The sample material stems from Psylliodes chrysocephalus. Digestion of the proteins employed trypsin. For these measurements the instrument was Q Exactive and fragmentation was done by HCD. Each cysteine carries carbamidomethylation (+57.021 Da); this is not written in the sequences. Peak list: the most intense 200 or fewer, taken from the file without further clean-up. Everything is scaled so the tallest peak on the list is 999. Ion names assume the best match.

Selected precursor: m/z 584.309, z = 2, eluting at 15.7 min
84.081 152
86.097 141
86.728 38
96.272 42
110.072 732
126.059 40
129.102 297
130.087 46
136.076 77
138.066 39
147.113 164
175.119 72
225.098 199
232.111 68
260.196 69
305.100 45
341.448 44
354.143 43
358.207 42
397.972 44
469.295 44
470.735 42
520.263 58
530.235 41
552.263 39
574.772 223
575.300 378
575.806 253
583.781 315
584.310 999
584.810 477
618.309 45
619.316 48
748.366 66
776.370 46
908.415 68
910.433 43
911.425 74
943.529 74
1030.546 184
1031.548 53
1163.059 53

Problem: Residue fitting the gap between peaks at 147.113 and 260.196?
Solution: They sit 113.083 apart, and that matches leucine or isoleucine (L/I) (residue mass 113.084).

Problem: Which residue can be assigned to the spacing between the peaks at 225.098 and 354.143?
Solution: Observed 129.045, residue mass 129.043, matched to glutamate (E).

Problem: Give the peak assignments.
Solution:
147.113,y1 +K
260.196,y2 +L
943.529,y8
1030.546,y9 +S
225.098,b2 +HS
354.143,b3 +E
908.415,b8
129.102,y1-H2O
130.087,y1-NH3
776.370,b7-H2O
575.300,p-H2O++
584.310,p++
84.081,immonium K-NH3
86.097,immonium L/I
110.072,immonium H
575.806,p-H2O++ M+1
584.810,p++ M+1
1031.548,y9 M+1

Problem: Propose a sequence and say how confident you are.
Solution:
1) HSELQQANLK (0.99)